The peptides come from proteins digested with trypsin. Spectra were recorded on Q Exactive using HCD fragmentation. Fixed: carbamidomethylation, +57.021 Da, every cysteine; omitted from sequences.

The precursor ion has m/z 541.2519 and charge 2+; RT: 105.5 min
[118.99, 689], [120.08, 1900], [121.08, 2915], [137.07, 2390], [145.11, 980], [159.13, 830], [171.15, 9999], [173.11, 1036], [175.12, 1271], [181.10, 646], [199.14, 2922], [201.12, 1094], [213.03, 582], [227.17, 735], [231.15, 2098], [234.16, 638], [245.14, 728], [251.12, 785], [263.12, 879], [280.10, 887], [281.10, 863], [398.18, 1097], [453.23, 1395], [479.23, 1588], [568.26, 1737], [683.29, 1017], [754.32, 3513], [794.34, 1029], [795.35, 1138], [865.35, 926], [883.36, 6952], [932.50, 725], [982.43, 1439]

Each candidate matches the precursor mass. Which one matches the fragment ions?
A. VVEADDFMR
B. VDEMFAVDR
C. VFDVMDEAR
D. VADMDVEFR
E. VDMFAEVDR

Option A. b and y ions that find a matching peak: 8 for A, 2 for B, 2 for C, 2 for D and 2 for E.

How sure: 99%
Ion assignments:
ion	m/z
immonium F	120.08
a2	171.15
y1	175.12
b2	199.14
y3	453.23
y4	568.26
y5	683.29
y6	754.32
y7-H2O	865.35
y7	883.36
y8	982.43